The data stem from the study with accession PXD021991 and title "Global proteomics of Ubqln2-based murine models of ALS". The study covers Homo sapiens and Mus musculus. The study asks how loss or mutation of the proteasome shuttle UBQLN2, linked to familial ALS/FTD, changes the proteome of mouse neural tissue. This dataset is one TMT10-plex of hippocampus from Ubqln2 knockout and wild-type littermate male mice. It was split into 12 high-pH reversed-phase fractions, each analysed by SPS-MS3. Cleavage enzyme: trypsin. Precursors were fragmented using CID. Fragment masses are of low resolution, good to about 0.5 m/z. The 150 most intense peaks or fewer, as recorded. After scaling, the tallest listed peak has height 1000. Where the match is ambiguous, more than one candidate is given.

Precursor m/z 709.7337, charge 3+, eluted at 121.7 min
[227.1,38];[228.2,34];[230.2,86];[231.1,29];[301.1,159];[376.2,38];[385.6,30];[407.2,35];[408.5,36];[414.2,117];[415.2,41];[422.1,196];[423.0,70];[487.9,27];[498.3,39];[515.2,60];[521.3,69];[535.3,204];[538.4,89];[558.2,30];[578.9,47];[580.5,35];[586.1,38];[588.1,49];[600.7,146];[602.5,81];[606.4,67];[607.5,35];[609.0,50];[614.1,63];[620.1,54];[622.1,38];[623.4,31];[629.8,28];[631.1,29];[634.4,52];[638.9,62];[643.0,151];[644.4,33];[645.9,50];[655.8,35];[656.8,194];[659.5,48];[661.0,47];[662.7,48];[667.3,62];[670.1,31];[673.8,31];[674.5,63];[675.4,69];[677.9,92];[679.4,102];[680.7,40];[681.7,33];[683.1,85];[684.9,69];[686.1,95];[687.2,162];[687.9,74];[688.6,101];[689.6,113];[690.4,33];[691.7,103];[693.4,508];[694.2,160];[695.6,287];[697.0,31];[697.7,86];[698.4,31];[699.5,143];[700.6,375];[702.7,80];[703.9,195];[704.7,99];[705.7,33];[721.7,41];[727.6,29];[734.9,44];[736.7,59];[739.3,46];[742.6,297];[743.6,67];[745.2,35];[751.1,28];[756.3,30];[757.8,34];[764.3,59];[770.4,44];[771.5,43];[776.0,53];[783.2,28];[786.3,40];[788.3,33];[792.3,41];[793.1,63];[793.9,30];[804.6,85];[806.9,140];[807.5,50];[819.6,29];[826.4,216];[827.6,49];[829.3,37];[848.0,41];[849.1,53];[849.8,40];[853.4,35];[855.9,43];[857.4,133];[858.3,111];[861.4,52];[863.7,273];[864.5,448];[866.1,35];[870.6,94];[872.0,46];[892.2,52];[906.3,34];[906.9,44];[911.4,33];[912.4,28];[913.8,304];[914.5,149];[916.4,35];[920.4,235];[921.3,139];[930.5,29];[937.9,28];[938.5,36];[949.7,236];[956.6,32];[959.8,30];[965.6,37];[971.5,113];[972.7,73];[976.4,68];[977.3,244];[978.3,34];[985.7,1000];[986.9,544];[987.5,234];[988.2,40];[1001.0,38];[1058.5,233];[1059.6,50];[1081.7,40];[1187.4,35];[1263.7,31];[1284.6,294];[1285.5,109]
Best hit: (+229.16)-AIWSRPESTQVQNILR [99%]
Mods: a TMT 6/10/11-plex tag on the N-terminus | Calculated mass: 2126.1799 Da | Mass error: -0.3 ppm | Share of listed intensity explained: 31% | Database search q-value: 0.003 | Neutral mass: 2126.179 Da | Cleavage: one end was not made by the enzyme
Ion assignments: 301.1 b1, 414.2 b2, 415.2 b2 isotope, 422.1 b5²⁺, 515.2 y4, 535.3 b7²⁺, 643.0 y11²⁺, 687.2 b4, 693.4 b10²⁺, 703.9 p-H2O³⁺, 742.6 b11²⁺ or y6, 806.9 b12²⁺, 826.4 b5-NH3, 827.6 b5-NH3 isotope, 857.4 y14²⁺, 870.6 y7, 913.8 y15²⁺, 920.4 b14²⁺, 971.5 y8, 972.7 y8 isotope, 977.3 b15²⁺, 1058.5 y9, 1059.6 y9 isotope, 1187.4 y10, 1284.6 y11, 1285.5 y11 isotope